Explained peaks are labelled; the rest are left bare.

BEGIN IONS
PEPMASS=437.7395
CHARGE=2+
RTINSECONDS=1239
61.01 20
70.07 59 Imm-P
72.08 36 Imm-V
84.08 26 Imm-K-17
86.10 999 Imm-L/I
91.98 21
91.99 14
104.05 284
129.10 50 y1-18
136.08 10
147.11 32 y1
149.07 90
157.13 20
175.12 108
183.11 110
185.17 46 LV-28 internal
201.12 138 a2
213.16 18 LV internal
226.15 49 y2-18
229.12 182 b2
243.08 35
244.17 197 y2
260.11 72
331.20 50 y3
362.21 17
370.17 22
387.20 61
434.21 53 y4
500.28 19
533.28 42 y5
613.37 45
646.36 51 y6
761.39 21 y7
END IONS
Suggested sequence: LDLVCSPK
Match confidence: confident
PTMs: none
Molecular formula: C38H67N9O12S
Calculated mass: 873.4630 Da
Error: +1.7 ppm
Matched intensity: 68%
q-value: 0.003
Precursor neutral mass: 873.464 Da
Order taken from the database: none

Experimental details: The study examines how the fish pathogen Vibrio anguillarum adapts its proteome to conditions mimicking vibriosis: growth phase, oxidative stress, iron limitation and exposure to salmon serum (complement). Cell pellets and secretomes were profiled by label-free proteomics. Enzyme used for proteolysis: trypsin. Precursors were fragmented using HCD; instrument: Q Exactive.